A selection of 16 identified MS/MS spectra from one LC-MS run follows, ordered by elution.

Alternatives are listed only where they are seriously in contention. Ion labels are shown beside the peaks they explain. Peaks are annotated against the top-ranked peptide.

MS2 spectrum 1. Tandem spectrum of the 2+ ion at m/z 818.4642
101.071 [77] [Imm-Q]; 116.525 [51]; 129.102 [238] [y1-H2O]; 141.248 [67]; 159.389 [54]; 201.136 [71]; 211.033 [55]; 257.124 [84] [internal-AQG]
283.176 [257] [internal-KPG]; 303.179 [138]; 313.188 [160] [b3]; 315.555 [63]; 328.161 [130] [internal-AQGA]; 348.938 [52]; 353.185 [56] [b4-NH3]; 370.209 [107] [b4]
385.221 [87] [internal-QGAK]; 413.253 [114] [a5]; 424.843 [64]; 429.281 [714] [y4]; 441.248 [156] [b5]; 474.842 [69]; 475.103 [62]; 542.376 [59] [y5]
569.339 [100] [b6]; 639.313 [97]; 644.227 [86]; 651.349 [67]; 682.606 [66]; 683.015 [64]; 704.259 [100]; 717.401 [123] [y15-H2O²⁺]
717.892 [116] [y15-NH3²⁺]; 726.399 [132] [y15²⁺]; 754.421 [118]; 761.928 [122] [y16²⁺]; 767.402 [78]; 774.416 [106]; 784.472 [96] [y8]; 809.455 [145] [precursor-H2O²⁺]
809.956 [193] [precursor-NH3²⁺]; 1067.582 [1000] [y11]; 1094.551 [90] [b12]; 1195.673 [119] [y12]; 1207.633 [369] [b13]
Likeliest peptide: IAQGAKPGEGGQLPGKK
ID confidence: very strong
PTMs: none
Calculated mass: 1634.9104 Da
Share of listed intensity explained: 76%

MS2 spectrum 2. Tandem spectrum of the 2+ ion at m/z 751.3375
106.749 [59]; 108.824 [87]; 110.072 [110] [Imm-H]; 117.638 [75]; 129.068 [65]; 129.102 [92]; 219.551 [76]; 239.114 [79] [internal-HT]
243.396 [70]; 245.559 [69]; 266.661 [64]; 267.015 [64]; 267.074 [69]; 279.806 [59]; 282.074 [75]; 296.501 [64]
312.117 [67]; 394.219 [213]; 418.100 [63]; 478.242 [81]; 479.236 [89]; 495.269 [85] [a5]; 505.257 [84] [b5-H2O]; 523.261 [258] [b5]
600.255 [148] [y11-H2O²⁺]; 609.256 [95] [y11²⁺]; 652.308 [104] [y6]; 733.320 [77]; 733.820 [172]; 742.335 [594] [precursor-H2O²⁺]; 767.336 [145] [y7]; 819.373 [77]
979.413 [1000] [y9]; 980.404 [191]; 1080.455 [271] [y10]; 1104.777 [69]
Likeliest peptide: LGNHTPDDSTMTGR
ID confidence: strong
PTMs: none
Calculated mass: 1500.6627 Da
Share of listed intensity explained: 59%

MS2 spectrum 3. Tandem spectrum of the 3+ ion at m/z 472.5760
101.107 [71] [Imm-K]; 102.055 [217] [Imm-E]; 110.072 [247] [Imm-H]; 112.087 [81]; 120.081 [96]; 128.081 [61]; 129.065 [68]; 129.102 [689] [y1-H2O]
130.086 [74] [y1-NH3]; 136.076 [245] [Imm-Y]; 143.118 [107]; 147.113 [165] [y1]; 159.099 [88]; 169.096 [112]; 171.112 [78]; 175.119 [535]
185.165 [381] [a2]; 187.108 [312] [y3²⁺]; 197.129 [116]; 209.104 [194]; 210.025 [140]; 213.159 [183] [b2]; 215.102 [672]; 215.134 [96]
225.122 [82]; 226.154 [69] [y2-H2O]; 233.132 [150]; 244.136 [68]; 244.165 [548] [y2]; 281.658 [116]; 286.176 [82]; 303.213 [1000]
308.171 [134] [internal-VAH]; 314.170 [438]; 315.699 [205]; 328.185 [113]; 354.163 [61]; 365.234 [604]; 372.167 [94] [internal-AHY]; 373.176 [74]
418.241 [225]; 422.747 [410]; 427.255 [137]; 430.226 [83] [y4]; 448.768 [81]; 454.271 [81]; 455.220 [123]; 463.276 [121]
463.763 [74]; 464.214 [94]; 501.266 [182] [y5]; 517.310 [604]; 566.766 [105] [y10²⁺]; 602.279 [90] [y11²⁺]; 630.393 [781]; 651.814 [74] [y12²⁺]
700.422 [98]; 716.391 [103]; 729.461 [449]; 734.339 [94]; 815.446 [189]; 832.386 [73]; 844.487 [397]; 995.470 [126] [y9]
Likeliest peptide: IVAHYTTEAGEPK
ID confidence: very strong
PTMs: none
Calculated mass: 1414.7092 Da
Share of listed intensity explained: 30%

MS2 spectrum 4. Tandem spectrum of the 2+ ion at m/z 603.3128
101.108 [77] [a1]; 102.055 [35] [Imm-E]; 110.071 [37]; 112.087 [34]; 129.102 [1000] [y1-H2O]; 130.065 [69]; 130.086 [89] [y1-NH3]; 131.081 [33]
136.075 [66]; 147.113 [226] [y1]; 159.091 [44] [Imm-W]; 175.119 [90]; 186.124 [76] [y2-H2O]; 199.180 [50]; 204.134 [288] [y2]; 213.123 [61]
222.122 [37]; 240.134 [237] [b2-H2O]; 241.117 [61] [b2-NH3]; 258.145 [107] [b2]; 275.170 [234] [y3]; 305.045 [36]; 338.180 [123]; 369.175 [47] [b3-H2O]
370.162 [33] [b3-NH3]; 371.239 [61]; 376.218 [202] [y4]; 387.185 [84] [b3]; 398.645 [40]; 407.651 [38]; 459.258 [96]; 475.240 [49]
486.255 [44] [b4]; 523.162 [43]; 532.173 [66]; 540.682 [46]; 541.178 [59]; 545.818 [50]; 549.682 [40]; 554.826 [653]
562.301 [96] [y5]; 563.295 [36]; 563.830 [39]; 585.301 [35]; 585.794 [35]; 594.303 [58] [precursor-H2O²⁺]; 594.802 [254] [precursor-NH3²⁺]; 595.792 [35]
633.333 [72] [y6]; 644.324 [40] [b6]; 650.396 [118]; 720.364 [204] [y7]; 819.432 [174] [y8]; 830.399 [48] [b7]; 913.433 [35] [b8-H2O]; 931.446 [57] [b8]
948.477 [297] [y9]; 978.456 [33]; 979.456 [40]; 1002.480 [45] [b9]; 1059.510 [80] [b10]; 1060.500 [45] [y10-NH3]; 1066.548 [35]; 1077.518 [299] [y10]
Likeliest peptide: KEEVSAWTAGK
ID confidence: very strong
PTMs: none
Calculated mass: 1204.6088 Da
Share of listed intensity explained: 67%

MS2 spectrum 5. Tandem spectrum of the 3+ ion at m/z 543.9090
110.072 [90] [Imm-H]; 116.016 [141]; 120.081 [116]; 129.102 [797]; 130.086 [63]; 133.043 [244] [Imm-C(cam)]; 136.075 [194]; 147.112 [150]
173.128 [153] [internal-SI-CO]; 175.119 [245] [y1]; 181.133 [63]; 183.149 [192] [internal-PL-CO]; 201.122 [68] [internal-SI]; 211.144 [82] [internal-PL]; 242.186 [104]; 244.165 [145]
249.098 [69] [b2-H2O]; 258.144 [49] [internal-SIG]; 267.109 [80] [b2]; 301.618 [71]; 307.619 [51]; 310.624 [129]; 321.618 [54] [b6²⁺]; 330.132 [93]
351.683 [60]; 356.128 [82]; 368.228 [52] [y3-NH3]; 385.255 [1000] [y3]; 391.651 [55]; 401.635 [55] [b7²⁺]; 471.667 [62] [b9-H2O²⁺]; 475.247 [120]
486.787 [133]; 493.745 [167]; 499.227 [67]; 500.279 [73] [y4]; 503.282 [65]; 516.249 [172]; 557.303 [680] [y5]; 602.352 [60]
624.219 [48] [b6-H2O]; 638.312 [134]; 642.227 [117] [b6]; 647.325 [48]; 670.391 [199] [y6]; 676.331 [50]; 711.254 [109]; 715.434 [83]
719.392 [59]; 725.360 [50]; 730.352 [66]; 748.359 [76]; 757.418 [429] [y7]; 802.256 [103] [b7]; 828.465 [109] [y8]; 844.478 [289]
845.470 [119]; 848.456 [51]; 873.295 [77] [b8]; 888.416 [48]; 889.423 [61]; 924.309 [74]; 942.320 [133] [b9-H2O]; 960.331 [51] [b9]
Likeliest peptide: EHGTGC(+57.02)C(+57.02)ASIGDPLR
ID confidence: very strong
PTMs: carbamidomethylation on C6 and carbamidomethylation on C7
Calculated mass: 1628.7035 Da
Share of listed intensity explained: 51%

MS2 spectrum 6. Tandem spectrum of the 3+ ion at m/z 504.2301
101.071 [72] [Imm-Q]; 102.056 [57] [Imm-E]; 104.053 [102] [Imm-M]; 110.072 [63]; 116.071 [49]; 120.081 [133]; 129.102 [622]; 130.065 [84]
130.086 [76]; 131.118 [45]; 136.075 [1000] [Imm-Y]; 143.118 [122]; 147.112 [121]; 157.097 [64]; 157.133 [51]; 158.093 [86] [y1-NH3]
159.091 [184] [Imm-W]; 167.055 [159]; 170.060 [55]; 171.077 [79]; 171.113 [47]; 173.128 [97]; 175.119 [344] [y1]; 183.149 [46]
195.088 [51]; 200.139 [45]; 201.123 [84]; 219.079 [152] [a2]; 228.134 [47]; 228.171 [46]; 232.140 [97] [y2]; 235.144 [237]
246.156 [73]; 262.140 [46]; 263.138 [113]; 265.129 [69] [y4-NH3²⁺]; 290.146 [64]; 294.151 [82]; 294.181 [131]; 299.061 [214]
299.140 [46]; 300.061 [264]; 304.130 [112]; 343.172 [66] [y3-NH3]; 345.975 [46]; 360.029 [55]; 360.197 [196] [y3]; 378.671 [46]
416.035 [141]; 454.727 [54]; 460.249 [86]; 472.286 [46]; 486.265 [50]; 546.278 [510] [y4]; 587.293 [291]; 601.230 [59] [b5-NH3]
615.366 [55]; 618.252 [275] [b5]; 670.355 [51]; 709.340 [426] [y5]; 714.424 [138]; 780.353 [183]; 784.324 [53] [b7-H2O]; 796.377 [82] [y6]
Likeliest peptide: DMKENPSYWQGR
ID confidence: very strong
PTMs: none
Calculated mass: 1509.6671 Da
Share of listed intensity explained: 44%

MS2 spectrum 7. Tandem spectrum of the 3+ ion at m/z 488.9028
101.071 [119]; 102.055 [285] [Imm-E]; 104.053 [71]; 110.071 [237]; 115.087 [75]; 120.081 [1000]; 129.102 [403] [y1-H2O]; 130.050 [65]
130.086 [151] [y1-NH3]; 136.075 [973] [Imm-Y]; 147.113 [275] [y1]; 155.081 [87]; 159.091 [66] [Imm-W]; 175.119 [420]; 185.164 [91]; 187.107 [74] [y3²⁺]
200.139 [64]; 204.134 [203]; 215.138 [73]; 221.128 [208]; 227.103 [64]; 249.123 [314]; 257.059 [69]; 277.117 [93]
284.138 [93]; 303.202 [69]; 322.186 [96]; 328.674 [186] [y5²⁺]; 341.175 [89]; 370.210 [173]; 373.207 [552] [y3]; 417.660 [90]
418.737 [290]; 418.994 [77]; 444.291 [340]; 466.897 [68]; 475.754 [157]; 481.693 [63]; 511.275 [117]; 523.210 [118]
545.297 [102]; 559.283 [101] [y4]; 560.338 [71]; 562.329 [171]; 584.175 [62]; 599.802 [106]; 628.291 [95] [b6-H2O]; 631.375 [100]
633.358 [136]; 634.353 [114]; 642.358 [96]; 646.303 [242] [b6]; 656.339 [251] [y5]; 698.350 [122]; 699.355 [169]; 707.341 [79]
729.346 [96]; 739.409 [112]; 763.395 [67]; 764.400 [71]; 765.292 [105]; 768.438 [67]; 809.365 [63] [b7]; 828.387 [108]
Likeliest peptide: KSAETEYPWPEK
ID confidence: strong
PTMs: none
Calculated mass: 1463.6933 Da
Share of listed intensity explained: 35%

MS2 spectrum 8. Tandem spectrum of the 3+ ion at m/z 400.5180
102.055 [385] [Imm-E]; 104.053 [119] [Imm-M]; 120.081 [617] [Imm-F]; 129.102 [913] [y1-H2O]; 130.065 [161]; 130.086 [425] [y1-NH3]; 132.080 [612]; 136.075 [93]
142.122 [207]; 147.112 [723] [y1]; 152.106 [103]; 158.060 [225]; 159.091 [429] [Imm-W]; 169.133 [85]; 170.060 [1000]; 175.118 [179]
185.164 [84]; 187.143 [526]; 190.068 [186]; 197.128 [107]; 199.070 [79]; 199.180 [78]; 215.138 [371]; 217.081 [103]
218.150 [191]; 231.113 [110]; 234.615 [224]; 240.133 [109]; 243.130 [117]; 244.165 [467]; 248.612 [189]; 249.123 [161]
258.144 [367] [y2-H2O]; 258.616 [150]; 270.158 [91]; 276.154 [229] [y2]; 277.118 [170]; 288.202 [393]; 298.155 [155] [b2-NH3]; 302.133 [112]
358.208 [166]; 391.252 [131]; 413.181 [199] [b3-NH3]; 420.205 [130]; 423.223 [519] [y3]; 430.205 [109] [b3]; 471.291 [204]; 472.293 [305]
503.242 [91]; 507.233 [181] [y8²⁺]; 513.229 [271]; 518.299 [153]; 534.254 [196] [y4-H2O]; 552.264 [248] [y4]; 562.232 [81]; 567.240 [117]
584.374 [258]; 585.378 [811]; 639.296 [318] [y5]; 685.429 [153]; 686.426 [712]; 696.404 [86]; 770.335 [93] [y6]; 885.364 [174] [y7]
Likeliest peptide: WKDMSEFEK
ID confidence: very strong
PTMs: none
Calculated mass: 1198.5329 Da
Share of listed intensity explained: 38%

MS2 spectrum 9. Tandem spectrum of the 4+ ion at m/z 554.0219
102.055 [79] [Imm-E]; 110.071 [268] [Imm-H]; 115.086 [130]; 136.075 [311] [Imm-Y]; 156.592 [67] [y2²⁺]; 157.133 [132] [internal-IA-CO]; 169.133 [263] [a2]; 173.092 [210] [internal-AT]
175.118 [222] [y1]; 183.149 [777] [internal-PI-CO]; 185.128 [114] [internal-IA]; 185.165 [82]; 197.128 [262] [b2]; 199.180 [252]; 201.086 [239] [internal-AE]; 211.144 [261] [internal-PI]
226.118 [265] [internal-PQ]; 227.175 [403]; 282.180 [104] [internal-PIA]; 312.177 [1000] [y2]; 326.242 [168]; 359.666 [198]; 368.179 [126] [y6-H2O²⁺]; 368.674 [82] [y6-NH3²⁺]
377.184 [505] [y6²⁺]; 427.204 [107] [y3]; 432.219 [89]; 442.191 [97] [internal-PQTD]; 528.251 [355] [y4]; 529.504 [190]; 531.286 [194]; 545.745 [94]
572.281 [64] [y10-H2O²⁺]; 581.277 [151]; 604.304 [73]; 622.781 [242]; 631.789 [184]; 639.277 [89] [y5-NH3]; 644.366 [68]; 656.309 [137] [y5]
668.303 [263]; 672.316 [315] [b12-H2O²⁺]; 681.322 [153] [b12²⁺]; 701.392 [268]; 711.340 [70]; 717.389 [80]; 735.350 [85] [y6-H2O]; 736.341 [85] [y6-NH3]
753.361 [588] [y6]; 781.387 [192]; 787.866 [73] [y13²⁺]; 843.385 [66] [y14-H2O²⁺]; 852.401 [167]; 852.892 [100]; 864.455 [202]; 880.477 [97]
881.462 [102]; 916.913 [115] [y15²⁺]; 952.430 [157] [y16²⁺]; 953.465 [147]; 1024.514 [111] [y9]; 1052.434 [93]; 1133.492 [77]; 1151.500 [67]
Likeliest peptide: VPIAEESYYHATVPQTDHR
ID confidence: very strong
PTMs: none
Calculated mass: 2212.0549 Da
Share of listed intensity explained: 64%

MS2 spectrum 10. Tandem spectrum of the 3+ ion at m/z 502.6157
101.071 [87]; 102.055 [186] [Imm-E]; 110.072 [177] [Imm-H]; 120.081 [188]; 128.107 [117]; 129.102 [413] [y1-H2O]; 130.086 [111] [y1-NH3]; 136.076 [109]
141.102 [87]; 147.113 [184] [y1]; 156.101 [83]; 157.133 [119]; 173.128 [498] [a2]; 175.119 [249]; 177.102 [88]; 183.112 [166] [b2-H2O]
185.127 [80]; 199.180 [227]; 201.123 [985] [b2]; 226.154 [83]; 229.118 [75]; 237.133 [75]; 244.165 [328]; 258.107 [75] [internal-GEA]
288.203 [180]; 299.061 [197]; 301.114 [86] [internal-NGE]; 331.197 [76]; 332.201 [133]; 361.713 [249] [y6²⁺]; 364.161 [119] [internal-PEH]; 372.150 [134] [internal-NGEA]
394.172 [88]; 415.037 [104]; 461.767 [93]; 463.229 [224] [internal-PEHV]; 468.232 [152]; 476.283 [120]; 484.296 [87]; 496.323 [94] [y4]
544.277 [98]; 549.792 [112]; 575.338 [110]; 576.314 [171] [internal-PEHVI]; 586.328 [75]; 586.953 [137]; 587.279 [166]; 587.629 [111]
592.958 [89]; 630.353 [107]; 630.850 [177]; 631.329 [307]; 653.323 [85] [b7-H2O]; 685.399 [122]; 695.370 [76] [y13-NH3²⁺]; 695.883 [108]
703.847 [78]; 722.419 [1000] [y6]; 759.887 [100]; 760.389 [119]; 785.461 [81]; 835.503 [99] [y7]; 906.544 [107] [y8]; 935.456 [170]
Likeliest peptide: VTVNGEAIPEHVIK
ID confidence: strong
PTMs: none
Calculated mass: 1504.8249 Da
Share of listed intensity explained: 49%

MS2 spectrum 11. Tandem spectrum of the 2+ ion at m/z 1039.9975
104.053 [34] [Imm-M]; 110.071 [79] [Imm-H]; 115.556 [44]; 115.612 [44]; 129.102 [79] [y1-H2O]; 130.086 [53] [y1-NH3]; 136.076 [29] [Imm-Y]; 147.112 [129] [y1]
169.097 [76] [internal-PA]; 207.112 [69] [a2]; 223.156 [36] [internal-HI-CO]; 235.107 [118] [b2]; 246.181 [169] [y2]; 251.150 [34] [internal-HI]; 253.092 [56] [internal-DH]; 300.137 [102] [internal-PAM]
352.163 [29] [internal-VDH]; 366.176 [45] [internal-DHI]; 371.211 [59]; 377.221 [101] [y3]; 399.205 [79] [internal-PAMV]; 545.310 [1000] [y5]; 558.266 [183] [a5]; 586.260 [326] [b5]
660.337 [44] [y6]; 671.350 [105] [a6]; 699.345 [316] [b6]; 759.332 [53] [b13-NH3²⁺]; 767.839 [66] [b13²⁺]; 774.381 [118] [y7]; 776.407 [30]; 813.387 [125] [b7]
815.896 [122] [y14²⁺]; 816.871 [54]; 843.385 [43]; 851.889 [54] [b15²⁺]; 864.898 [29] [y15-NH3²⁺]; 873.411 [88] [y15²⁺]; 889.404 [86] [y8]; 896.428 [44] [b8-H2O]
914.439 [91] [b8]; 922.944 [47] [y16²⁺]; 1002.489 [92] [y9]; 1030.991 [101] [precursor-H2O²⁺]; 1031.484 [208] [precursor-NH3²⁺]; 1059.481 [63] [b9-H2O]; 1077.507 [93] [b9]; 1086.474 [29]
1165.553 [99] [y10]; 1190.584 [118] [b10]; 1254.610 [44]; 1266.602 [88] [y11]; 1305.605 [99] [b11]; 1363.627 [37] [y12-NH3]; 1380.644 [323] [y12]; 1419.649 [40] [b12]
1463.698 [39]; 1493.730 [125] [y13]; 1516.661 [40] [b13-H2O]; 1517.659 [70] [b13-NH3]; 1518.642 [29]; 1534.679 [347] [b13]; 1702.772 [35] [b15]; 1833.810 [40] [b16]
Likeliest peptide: AYVDHINTYLDNDPAMVK
ID confidence: very strong
PTMs: none
Calculated mass: 2077.9779 Da
Share of listed intensity explained: 94%

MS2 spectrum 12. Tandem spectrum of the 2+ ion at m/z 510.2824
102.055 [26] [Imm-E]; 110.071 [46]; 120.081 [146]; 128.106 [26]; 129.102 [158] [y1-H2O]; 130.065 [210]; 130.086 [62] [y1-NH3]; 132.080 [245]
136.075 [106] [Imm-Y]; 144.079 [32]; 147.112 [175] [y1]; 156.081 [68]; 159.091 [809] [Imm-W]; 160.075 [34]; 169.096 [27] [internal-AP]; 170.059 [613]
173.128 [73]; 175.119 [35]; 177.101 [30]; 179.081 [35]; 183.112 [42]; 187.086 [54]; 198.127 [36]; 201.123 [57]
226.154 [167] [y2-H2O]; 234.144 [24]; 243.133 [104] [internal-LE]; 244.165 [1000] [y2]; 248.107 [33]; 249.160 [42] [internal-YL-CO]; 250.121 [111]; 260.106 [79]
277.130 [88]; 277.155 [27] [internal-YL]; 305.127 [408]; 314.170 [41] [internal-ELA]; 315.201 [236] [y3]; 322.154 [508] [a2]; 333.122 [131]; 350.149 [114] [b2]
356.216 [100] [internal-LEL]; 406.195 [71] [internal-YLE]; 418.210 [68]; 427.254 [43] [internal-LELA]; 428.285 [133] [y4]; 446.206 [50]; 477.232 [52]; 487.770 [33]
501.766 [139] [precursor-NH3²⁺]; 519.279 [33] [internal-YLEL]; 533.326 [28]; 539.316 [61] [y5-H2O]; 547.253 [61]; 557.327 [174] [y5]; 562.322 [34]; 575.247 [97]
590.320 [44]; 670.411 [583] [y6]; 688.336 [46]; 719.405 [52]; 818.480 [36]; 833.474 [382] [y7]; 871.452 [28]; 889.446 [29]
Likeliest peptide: WYLELAPK
ID confidence: very strong
PTMs: none
Calculated mass: 1018.5488 Da
Share of listed intensity explained: 62%

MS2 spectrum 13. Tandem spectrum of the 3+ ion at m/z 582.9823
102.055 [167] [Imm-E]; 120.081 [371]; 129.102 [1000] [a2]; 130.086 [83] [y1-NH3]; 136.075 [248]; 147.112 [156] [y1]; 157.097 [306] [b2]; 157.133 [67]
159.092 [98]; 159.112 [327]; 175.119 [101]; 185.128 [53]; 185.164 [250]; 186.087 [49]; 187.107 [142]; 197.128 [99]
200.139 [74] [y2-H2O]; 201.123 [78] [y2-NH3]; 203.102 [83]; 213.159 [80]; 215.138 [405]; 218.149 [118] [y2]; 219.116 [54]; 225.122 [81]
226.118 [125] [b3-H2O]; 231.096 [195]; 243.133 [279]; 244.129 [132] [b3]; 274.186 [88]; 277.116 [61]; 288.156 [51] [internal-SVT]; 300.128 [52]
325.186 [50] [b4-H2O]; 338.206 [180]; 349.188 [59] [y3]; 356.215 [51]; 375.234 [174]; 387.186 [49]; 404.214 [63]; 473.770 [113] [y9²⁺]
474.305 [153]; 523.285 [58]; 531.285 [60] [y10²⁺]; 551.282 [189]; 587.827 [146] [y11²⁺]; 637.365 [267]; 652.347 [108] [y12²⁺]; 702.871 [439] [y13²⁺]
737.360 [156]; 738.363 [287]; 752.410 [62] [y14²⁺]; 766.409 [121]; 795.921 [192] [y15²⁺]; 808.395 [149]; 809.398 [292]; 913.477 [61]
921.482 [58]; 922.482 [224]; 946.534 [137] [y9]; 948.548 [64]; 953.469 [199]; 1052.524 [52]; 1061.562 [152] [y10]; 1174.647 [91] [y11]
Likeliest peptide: GVSVTELDGGLKELMAK
ID confidence: very strong
PTMs: none
Calculated mass: 1745.9233 Da
Share of listed intensity explained: 39%
Likely also present: ANNIEYEFEYVSLR (3+, m/z 582.95): 175.12 y1 | 186.09 b2 | 300.13 b3 | 375.23 y3 | 474.31 y4 | 637.37 y5 | 766.41 y6 | 913.48 y7

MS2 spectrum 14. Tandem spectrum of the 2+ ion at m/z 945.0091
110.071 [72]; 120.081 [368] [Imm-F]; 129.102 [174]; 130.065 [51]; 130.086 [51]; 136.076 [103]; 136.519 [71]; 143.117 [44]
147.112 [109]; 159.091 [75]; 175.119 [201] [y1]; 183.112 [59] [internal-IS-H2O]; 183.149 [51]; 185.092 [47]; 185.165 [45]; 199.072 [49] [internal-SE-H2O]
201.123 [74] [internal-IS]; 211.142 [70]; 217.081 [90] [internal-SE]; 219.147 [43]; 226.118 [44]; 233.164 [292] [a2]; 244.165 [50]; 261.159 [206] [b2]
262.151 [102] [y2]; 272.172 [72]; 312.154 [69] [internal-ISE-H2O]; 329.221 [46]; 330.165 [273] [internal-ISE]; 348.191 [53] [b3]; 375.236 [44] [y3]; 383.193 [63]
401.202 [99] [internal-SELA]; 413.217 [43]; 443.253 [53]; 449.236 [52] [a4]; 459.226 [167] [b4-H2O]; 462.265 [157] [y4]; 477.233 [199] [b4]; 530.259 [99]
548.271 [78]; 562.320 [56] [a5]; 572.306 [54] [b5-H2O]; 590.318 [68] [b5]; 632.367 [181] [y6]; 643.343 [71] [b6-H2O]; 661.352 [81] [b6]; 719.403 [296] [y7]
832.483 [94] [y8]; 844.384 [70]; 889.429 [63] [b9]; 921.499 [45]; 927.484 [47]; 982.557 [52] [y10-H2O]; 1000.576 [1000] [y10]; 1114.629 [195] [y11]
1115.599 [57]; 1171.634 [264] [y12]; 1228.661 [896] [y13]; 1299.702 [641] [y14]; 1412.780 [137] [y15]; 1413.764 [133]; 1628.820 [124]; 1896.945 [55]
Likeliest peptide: FISELAGGNPALSGLSLSR
ID confidence: very strong
PTMs: none
Calculated mass: 1888.0054 Da
Share of listed intensity explained: 76%

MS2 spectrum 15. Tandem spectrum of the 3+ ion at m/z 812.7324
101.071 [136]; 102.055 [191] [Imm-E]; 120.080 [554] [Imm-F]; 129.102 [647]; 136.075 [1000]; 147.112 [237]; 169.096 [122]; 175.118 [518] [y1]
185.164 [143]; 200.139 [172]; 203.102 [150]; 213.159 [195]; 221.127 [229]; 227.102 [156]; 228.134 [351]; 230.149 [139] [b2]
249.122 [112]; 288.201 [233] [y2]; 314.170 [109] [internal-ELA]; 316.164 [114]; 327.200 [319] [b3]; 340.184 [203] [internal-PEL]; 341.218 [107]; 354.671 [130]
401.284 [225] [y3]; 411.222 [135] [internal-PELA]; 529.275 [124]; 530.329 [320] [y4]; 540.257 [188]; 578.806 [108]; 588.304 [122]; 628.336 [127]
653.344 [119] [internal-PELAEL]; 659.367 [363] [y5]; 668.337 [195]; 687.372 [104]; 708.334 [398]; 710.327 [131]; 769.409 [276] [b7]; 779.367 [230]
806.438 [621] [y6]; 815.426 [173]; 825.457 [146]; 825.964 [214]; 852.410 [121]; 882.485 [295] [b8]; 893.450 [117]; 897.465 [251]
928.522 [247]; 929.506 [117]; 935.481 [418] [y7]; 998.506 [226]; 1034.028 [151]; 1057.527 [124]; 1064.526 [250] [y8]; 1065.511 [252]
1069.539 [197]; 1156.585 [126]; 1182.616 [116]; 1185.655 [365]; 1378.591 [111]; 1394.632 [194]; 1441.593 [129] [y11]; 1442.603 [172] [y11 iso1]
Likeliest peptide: KTPELAELLDDM(+15.99)EEFEELLR
ID confidence: very strong
PTMs: oxidation on M12
Calculated mass: 2435.1778 Da
Share of listed intensity explained: 38%

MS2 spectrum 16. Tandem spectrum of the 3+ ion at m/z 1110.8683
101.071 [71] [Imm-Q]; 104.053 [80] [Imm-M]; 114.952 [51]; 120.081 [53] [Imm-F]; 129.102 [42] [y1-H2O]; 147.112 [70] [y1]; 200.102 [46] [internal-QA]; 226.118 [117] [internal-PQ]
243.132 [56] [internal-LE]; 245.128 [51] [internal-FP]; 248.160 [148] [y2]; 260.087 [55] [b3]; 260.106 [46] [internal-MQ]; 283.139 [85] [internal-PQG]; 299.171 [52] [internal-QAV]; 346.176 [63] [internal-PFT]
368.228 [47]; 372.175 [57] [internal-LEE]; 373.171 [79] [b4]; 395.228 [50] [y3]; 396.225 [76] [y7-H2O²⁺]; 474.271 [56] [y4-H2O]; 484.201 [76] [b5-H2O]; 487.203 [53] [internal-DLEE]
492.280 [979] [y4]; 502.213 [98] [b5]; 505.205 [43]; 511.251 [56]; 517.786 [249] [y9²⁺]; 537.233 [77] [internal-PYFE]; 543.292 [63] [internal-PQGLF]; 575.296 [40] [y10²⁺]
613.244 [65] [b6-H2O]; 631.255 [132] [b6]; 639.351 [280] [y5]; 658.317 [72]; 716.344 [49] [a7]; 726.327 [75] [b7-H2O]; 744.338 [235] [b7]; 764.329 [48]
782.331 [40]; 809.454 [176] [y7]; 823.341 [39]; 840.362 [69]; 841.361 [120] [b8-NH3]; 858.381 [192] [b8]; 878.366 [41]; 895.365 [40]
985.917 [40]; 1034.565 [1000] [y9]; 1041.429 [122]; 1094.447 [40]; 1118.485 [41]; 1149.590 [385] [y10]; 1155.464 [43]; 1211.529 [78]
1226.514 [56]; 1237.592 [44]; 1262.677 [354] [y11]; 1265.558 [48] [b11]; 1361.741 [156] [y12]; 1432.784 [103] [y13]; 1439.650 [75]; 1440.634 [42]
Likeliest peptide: GSDLEELNPYFETGSMQAVLDPQGLFPFTK
ID confidence: very strong
PTMs: none
Calculated mass: 3329.5802 Da
Share of listed intensity explained: 85%

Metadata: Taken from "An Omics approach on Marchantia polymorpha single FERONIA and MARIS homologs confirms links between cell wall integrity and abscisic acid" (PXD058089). This one is from Marchantia polymorpha. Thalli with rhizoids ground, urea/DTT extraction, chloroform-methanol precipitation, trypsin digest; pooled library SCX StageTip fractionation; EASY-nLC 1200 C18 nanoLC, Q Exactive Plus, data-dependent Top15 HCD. Recorded for this sample: run type: fraction series; material: thallus with rhizoids; pooled conditions: Tak-1, Tak-2, Mpfer-1, Mpmri-1; extract: strong cation exchange fractionation; fraction: SCX fraction 8. The digest was prepared with trypsin. Fragmentation: HCD; instrument: Q Exactive Plus.